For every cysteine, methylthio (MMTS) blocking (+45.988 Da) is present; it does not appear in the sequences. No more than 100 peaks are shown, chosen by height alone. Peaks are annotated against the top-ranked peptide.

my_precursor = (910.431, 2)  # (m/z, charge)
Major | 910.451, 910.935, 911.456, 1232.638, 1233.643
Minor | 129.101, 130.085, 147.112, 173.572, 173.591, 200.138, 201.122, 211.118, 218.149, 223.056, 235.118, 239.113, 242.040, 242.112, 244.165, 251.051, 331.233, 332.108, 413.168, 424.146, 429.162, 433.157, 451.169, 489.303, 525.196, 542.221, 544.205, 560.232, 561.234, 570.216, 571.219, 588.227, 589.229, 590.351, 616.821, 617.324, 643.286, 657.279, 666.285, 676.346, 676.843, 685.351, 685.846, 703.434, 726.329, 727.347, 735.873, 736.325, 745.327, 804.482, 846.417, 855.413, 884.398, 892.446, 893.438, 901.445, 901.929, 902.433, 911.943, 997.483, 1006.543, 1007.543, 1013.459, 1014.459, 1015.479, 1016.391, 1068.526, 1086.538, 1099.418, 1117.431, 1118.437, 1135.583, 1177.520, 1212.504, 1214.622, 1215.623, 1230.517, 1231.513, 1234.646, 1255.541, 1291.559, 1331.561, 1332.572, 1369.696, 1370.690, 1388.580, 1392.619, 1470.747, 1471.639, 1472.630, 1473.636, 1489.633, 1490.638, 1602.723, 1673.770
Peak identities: 147.112 [y1 +K] | 218.149 [y2 +A] | 331.233 [y3 +I] | 489.303 [y5 +GT] | 590.351 [y6 +T] | 703.434 [y7 +L] | 804.482 [y8 +T] | 1006.543 [y10 +SD] | 1135.583 [y11 +E] | 1232.638 [y12 +P] | 616.821 [y12++] | 1369.696 [y13 +H] | 685.351 [y13++] | 1470.747 [y14 +T] | 735.873 [y14++] | 251.051 [b2 +CT] | 451.169 [b4 +VT] | 588.227 [b5 +H] | 1016.391 [b9] | 1117.431 [b10 +T] | 1230.517 [b11 +L] | 1331.561 [b12 +T] | 666.285 [b12++] | 1388.580 [b13 +G] | 1489.633 [b14 +T] | 745.327 [b14++] | 1602.723 [b15 +I] | 1673.770 [b16 +A] | 129.101 [y1-H2O] | 130.085 [y1-NH3] | 200.138 [y2-H2O] | 201.122 [y2-NH3] | 1214.622 [y12-H2O] | 676.346 [y13-H2O++] | 332.108 [b3-H2O] | 433.157 [b4-H2O] | 570.216 [b5-H2O] | 1099.418 [b10-H2O] | 1212.504 [b11-H2O] | 657.279 [b12-H2O++] | 1471.639 [b14-H2O] | 223.056 [a2] | 560.232 [a5] | 901.929 [parent-NH3++] | 211.118 [internal TH-CO] | 235.118 [internal HP] | 239.113 [internal TH] | 429.162 [internal PESD] | 561.234 [a5 isotope] | 571.219 [b5-H2O isotope] | 589.229 [b5 isotope] | 617.324 [y12++ isotope] | 676.843 [y13-H2O++ isotope] | 902.433 [parent-NH3++ isotope] | 1007.543 [y10 isotope] | 1118.437 [b10 isotope] | 1215.623 [y12-H2O isotope] | 1231.513 [b11 isotope] | 1233.643 [y12 isotope] | 1234.646 [y12 2nd isotope] | 1332.572 [b12 isotope] | 1370.690 [y13 isotope] | 1490.638 [b14 isotope]
Best hit: CTVTHPESDTLTGTIAK
Est. probability: 0.99
Not ruled out: n/a
Chemical formula: C75H126N20O28S2; Matched intensity: 50%; Cleavages seen: 14 of 16; Precursor neutral mass: 1818.847 Da; Residues whose order the peaks leave open: C1-T2, S8-D9

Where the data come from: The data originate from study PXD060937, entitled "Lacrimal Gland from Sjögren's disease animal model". Species sampled: Mus musculus. Lacrimal glands lysed in 8 M urea buffer, sonicated; 200 µg protein digested with trypsin/Lys-C on S-Trap; nanoLC (C18, 120 min gradient) on Orbitrap Fusion, DDA top-20 HCD, label-free quantitation. The sample: material: lacrimal gland; strain: NOR/LtJ (NOD-derived); health: Sjögren's disease model (dry eye); time: 38 weeks of age; extract: urea lysate, S-Trap tryptic digest. Digestion enzyme: trypsin. Recorded with HCD fragmentation (instrument: Orbitrap Fusion ETD).